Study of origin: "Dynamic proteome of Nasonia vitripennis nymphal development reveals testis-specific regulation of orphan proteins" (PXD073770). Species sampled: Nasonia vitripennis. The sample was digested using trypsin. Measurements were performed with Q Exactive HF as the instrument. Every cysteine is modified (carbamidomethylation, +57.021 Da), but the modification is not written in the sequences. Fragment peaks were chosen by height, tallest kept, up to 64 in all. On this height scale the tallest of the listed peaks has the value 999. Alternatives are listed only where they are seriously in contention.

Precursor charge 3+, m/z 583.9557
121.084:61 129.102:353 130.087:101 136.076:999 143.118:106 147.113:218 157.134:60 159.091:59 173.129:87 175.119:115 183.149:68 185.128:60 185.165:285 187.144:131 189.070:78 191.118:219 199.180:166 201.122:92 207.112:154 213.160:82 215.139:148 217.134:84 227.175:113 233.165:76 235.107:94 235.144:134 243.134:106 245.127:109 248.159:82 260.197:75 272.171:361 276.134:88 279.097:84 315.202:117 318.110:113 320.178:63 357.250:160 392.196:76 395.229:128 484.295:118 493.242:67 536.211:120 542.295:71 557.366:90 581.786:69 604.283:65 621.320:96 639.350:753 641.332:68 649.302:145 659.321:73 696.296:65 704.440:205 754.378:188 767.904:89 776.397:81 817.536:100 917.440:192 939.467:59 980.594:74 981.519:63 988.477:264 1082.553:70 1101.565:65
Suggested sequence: AFGMEIIAYDPFFTK
Estimated probability: 0.99
Other possibilities: none close
Modifications: none | Elemental formula: C85H120N16O22S | Calculated mass: 1748.8484 Da | Precursor error: -1.8 ppm | Matched intensity: 61% | Backbone bonds with an ion: 10 of 14 | From protein: D-3-phosphoglycerate dehydrogenase (100116297, A0A7M7G255) | Position in protein: 165-179 | Precursor neutral mass: 1748.845 Da | Residues whose order the peaks leave open: A1-G3, M4-I6
Matched peaks:
ion	m/z
y1-H2O	129.102
y1-NH3	130.087
immonium Y	136.076
y1	147.113
IA-CO internal	157.134
IA internal	185.128
GM internal	189.070
a2	191.118
II-CO internal	199.180
AY-CO internal	207.112
EI-CO internal	215.139
PF-CO internal	217.134
II internal	227.175
AY internal	235.107
EI internal	243.134
PF internal	245.127
y2	248.159
b3	276.134
YD internal	279.097
GME internal	318.110
y5 2+	320.178
PFF internal	392.196
y3	395.229
PFFT internal	493.242
y4	542.295
y5	639.350
b6	649.302
y6	754.378
y7	917.440
y8	988.477
y9	1101.565